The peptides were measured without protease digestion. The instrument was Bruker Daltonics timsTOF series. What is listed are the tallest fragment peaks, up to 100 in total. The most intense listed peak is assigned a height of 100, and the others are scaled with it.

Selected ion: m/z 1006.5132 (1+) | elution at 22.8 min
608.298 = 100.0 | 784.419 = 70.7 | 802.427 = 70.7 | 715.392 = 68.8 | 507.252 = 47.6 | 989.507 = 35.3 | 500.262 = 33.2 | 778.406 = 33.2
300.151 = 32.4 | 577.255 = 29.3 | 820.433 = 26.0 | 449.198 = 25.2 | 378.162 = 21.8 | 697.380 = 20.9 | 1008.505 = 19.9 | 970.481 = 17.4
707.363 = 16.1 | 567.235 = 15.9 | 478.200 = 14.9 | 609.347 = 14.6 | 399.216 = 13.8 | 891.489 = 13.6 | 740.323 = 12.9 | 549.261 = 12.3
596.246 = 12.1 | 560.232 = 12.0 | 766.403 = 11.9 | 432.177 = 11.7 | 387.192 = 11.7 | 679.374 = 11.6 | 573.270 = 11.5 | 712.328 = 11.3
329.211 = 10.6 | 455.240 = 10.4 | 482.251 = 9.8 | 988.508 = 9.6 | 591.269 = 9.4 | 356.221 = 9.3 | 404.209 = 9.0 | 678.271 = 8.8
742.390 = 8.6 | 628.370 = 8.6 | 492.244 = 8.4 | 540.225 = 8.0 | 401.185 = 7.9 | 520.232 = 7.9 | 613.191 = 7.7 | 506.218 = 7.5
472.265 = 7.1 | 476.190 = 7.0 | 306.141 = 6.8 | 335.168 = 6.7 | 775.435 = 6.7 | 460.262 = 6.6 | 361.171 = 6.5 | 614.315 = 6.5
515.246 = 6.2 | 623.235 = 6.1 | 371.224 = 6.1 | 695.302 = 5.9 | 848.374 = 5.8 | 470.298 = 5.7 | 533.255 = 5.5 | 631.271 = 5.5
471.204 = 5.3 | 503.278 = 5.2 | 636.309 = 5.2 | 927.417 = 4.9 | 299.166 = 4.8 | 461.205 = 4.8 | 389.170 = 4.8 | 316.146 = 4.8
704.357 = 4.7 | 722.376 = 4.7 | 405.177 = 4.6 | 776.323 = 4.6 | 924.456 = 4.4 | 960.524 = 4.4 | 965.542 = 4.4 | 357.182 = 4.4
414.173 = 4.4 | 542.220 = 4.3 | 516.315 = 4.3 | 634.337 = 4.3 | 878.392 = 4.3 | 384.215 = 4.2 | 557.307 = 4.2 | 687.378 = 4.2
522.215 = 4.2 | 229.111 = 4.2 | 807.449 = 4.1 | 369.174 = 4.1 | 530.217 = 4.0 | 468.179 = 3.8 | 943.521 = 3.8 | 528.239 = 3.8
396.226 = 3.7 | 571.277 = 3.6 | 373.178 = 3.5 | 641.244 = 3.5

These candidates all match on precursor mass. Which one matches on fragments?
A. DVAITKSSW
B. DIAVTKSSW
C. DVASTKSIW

B
b and y ions that find a matching peak: 8 for A, 12 for B and 4 for C.

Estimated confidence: 99%
Fragment matches:
- y4, 507.252
- y5 +T, 608.298
- y6 +V, 707.363
- y7 +A, 778.406
- y8 +I, 891.489
- b2 +DI, 229.111
- b3 +A, 300.151
- b4 +V, 399.216
- b5 +T, 500.262
- b6 +K, 628.370
- b7 +S, 715.392
- b8 +S, 802.427
- y5-NH3, 591.269
- b5-H2O, 482.251
- b7-H2O, 697.380
- b8-H2O, 784.419
- a4, 371.224
- a5, 472.265
- precursor-H2O, 988.508
- precursor-NH3, 989.507
- int. VTK, 329.211
- int. TKSS, 404.209